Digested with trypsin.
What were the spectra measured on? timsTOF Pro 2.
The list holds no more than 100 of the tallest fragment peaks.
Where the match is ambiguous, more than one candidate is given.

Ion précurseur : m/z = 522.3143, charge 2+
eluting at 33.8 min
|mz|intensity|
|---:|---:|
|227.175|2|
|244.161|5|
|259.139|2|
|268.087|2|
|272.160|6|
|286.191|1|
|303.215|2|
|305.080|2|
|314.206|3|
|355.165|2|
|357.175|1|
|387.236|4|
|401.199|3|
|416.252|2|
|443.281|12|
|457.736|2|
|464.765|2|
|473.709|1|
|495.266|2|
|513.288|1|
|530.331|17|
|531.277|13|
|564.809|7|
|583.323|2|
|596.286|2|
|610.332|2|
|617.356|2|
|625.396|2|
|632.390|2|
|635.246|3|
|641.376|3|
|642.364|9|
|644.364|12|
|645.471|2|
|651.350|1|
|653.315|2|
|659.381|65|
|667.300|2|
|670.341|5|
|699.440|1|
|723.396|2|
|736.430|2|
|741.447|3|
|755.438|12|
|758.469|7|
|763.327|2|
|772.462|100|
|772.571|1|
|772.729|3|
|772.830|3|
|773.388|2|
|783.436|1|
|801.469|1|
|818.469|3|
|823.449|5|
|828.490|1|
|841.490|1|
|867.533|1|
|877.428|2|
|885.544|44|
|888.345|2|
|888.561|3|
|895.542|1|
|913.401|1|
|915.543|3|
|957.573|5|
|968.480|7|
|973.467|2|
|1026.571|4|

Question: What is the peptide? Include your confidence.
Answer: SAIIENLRK
Confidence: 98%
Not ruled out: none found

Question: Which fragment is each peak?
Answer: 227.175: int II, 244.161: a3, 272.160: b3, 286.191: y2-NH3, 303.215: y2, 357.175: int IEN, 443.281: y7 2+, 530.331: y4, 641.376: y5-H2O, 642.364: y5-NH3, 659.381: y5, 723.396: b7-H2O, 755.438: y6-NH3, 772.462: y6, 867.533: y7-H2O, 885.544: y7

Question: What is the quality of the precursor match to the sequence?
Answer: The calculated value is m/z 522.3140, and the resulting error is +0.5 ppm.

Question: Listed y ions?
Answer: y2, y4, y5, y6 and y7.

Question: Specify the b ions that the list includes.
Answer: b3.